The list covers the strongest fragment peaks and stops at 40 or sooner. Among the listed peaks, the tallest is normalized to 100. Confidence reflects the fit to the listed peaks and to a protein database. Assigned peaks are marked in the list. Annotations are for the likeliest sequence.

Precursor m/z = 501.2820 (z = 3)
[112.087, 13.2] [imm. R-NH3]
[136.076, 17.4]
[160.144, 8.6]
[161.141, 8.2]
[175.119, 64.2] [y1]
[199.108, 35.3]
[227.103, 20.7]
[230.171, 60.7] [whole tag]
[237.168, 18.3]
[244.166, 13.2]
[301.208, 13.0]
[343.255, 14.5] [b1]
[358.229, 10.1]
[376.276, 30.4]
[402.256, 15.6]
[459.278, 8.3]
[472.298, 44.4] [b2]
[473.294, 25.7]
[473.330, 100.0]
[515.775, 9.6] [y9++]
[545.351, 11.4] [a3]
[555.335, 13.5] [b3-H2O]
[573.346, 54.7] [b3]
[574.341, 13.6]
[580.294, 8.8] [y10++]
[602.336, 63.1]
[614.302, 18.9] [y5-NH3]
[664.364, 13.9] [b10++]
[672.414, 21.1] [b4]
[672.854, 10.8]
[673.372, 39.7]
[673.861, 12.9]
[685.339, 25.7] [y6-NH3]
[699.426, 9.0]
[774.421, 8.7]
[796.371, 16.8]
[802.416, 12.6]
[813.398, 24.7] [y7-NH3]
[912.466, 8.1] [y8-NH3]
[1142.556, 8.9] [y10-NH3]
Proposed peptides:
* [TMT6plex]-LETVQAGRQDR (0.99)
Modifications: a TMT 6/10/11-plex tag on the N-terminus | Calculated mass: 1500.8211 Da | Error: +2.0 ppm | Share of listed intensity explained: 45% | Bonds covered: 5 of 10 | Source protein: Protein SDA1 homolog (Mys45A, Q7KKH3) | Residues: 642-652

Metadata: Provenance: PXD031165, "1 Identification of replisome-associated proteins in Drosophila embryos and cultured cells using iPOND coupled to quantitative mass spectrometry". Sample source (organism): Drosophila melanogaster. Experimental condition: extract: iPOND streptavidin pull-down of EdU-labelled nascent chromatin; multiplexed conditions: EdU pulse and thymidine chase replicates. Proteins were cut into peptides with trypsin. Fragmentation technique: HCD.